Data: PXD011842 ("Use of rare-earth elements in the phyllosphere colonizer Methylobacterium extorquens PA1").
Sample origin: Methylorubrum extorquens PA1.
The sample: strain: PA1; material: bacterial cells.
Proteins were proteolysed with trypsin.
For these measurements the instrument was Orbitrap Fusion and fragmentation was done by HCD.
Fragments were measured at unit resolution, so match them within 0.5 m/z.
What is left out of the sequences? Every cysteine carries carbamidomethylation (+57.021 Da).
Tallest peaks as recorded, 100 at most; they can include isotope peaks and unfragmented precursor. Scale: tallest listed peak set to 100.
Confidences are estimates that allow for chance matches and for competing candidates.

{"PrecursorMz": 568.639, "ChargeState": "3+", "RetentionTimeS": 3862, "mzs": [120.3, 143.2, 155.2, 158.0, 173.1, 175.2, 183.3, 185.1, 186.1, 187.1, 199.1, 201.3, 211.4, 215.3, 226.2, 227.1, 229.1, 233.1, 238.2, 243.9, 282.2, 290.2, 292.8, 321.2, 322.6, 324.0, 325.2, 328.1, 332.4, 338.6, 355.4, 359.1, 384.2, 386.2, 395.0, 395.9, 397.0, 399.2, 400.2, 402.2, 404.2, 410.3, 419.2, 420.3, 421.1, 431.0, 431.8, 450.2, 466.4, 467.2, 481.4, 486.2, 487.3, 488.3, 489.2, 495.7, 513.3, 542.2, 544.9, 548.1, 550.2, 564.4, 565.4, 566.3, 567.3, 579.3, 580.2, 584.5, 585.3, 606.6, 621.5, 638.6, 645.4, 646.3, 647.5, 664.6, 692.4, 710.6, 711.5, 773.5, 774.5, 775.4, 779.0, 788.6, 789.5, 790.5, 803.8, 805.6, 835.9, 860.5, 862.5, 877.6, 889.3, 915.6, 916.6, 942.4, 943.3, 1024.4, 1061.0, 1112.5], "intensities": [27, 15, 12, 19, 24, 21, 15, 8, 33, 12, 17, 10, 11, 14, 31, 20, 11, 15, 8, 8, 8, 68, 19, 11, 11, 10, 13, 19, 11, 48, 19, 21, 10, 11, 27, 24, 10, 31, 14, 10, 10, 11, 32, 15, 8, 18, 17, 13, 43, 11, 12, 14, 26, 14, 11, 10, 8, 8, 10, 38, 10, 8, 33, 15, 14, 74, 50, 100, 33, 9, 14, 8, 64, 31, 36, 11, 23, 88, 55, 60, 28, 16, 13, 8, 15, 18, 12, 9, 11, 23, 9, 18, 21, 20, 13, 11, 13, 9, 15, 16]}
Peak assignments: {"175.2": "y1", "226.2": "b3^2+", "290.2": "b4^2+", "338.6": "b5^2+", "419.2": "y3", "431.0": "b7^2+", "466.4": "b8^2+", "579.3": "b4", "645.4": "y5", "646.3": "y5 M+1", "773.5": "y7", "789.5": "b6", "860.5": "b7", "915.6": "y9", "916.6": "y9 M+1"}
Proposed peptides:
1) RFFQPLAAGAPEPFR	0.99
Precursor neutral mass: 1702.895 Da
Order not fixed by the main ion series: R1-F3, G9-A10, P11-E12, P13-F14